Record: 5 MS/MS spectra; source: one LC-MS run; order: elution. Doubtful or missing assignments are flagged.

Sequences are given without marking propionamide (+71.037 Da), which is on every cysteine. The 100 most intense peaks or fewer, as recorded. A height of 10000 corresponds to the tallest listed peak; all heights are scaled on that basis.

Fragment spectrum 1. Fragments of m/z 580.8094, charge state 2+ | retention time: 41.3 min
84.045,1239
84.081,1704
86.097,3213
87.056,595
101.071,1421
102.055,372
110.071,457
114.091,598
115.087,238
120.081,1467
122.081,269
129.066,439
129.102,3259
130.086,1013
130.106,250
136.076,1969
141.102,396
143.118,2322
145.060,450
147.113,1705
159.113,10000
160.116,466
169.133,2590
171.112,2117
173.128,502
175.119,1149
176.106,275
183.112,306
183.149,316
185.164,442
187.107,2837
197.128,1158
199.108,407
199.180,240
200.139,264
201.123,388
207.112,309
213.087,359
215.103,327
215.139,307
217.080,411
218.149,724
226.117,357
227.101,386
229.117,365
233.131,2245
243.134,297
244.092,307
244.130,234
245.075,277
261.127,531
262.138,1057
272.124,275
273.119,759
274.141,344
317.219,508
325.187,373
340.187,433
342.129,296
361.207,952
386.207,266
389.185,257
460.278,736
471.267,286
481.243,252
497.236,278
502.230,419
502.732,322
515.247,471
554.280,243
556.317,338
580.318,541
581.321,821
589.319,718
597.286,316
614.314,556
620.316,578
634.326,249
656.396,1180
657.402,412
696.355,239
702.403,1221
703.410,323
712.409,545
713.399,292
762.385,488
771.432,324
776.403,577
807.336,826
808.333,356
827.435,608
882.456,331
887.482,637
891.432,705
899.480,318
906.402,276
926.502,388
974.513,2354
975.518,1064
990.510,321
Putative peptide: M[Oxidation]LQDPEIVAK at M+1, favoured
Ions assigned: 84.045 (imm E-H2O), 84.081 (imm K-NH3), 86.097 (imm L/I), 101.071 (imm Q), 102.055 (imm E), 129.102 (y1-H2O), 130.086 (y1-NH3), 130.106 (y1-H2O+i), 147.113 (y1), 197.128 (b2-CH4SO), 200.139 (y2-H2O), 201.123 (y2-NH3), 218.149 (y2), 233.131 (a2), 261.127 (b2), 317.219 (y3), 325.187 (b3-CH4SO), 389.185 (b3), 656.396 (y6), 657.402 (y6+i), 771.432 (y7), 882.456 (y8-NH3), 899.480 (y8)

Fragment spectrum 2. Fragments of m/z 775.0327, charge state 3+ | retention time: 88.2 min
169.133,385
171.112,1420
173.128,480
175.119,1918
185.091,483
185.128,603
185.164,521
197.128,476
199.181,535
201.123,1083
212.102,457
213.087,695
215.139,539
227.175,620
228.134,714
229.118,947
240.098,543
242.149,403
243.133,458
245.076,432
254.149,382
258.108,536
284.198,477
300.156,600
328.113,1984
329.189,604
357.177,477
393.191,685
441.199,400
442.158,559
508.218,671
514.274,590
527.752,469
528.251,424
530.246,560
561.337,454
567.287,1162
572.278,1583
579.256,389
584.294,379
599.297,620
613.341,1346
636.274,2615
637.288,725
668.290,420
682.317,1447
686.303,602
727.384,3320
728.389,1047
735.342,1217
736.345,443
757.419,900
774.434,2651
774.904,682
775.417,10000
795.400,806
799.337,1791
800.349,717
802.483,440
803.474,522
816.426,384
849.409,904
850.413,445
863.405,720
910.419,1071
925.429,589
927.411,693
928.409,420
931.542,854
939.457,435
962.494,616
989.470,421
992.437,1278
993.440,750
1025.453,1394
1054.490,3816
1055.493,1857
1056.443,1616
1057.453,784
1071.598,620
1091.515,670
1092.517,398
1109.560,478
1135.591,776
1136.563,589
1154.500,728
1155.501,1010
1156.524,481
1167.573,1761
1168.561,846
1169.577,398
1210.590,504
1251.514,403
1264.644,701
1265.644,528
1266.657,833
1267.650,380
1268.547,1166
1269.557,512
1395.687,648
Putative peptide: SRGNVVNPDDIVEQYGADAM[Oxidation]R at M+1, secure
Elemental formula: C95H152N30O36S
Monoisotopic mass: 2321.0706 Da
Bond coverage: 14 of 20
Stretches of unproven order: S1-V5, P8-D9, A19-M20
Ions assigned: 175.119 (y1), 258.108 (int. ADA), 328.113 (int. PDD), 357.177 (int. VEQ), 393.191 (y3), 441.199 (int. PDDI), 442.158 (int. NPDD), 508.218 (y4), 514.274 (b5), 527.752 (b10²⁺), 528.251 (b10²⁺+i), 572.278 (y6-CH4SO), 579.256 (y5), 584.294 (b11²⁺), 613.341 (b6), 636.274 (y6), 727.384 (b7), 728.389 (b7+i), 735.342 (y7-CH4SO), 736.345 (y7-CH4SO+i), 799.337 (y7), 863.405 (b16-H2O²⁺), 939.457 (b9), 992.437 (y9-CH4SO), 993.440 (y9-CH4SO+i), 1054.490 (b10), 1055.493 (b10+i), 1056.443 (y9), 1057.453 (y9+i), 1091.515 (y10-CH4SO), 1092.517 (y10-CH4SO+i), 1155.501 (y10), 1167.573 (b11), 1266.657 (b12), 1267.650 (b12+i), 1395.687 (b13)

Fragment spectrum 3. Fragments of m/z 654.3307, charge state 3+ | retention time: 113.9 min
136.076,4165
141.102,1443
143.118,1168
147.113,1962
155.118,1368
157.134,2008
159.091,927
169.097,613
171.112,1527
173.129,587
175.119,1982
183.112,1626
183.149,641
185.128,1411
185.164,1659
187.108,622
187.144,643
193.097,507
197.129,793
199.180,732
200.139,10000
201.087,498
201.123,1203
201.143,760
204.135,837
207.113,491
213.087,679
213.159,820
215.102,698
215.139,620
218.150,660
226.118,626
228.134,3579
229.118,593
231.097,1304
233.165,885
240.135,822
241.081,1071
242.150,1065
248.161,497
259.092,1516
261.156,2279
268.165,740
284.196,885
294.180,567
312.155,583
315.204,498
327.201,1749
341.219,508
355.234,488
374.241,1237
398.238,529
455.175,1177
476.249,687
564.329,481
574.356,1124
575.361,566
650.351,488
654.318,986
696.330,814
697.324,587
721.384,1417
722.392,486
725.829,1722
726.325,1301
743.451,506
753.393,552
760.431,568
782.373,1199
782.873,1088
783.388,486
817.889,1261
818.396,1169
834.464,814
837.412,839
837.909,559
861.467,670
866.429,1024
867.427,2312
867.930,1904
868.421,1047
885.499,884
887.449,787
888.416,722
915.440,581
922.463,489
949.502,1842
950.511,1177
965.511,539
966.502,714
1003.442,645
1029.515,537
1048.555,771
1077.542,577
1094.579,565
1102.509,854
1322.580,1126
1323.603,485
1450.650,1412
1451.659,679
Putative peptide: NIVAIGAGYVDGLGYGGNTK plus a sodium ion in place of a proton (+21.982 Da), site not determined, probable
Ions assigned: 136.076 (imm Y), 147.113 (y1), 200.139 (a2), 201.143 (a2+i), 228.134 (b2), 242.150 (int. AIG), 248.161 (y2), 284.196 (int. IVA), 327.201 (b3), 341.219 (int. VAIG), 398.238 (b4), 476.249 (y5), 696.330 (y7), 697.324 (y14²⁺), 725.829 (y15²⁺), 726.325 (y15²⁺+i), 782.373 (y16²⁺), 782.873 (y16²⁺+i), 817.889 (y17²⁺), 818.396 (y17²⁺+i), 866.429 (y9), 867.427 (y18²⁺), 867.930 (y18²⁺+i), 1003.442 (y10), 1077.542 (b11-H2O), 1102.509 (y11), 1322.580 (y13), 1450.650 (y15), 1451.659 (y15+i)

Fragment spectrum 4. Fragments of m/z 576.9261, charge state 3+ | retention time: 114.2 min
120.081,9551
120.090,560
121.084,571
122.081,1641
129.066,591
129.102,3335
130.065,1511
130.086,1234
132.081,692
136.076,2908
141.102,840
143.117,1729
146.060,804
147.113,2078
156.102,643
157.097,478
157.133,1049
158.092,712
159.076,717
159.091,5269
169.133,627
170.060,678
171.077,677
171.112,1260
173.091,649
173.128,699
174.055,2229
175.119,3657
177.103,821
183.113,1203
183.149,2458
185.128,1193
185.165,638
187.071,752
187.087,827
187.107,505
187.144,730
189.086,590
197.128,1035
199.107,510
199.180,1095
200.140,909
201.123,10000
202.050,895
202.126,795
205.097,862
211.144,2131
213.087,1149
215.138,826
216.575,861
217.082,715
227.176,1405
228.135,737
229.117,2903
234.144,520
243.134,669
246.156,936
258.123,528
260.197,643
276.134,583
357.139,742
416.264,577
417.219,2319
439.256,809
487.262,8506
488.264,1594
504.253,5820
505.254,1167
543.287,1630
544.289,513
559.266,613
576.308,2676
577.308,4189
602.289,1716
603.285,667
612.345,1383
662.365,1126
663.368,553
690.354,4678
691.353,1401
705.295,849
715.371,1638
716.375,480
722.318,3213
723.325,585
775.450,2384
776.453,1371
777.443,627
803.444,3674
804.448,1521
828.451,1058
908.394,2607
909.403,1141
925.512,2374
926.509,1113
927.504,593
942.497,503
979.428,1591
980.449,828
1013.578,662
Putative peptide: DIESTGFAWW[Dioxidation]SGNAR, probable
Elemental formula: C76H105N21O26
Monoisotopic mass: 1727.7540 Da
Bond coverage: 8 of 14
Stretches of unproven order: D1-I2, E3-F7, G12-N13
Ions assigned: 120.081 (imm F), 121.084 (imm F+i), 158.092 (y1-NH3), 159.091 (imm W), 175.119 (y1), 201.123 (a2), 202.126 (a2+i), 229.117 (b2), 246.156 (y2), 276.134 (int. GFA), 417.219 (y4), 504.253 (y5), 505.254 (y5+i), 705.295 (y6-NH3), 722.318 (y6), 723.325 (y6+i), 908.394 (y7), 909.403 (y7+i), 979.428 (y8)

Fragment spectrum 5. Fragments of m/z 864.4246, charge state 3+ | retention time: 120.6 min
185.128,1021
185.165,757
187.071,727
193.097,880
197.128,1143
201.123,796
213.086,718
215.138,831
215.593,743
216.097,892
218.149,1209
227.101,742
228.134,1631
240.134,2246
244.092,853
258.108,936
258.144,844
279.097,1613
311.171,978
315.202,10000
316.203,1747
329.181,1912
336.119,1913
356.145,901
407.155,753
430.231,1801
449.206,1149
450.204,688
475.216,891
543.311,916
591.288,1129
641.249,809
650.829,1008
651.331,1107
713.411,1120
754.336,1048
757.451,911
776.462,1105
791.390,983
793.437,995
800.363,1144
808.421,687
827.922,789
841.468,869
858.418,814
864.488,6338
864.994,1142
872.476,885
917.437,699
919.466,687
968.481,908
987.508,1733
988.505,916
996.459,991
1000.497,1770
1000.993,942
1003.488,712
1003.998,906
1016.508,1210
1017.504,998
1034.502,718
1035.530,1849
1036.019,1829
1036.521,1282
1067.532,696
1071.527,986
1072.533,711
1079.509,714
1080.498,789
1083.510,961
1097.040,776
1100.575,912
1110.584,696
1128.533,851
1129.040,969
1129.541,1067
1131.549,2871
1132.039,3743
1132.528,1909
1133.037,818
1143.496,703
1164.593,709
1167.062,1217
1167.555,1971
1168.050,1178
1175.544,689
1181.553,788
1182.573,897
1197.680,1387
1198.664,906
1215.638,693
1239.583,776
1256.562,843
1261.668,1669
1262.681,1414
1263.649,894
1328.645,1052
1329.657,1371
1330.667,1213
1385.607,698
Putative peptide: LGYDAATNEFLDM[Oxidation]YKQGIIDPAK at M+2, probable; alternatively LGYDAATN[Deamidated]EFLDM[Oxidation]YKQGIIDPAK at M+1, outside chance
The extra dalton could be deamidation or an isotope peak.
Elemental formula: C116H177N27O38S
Monoisotopic mass: 2588.2469 Da
Bond coverage: 11 of 22
Stretches of unproven order: L1-Y3, T7-E9, F10-K15, G17-I18, A22-K23
Ions assigned for the leading candidate: 201.123 (y2-NH3), 218.149 (y2), 258.108 (int. DAA), 315.202 (y3), 316.203 (y3+i), 336.119 (int. GYD), 407.155 (int. GYDA), 430.231 (y4), 449.206 (b4), 543.311 (y5), 591.288 (b6), 713.411 (y7), 827.922 (y14²⁺), 841.468 (y8), 1035.530 (y18²⁺), 1071.527 (b19-H2O²⁺), 1080.498 (b19²⁺), 1128.533 (y20²⁺), 1129.040 (y20²⁺+i), 1129.541 (y20²⁺+2i), 1261.668 (y11-H2O), 1262.681 (y11-H2O+i)

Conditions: The sample: method: Q Exactive HF. The protease here was trypsin. The data were collected using HCD fragmentation.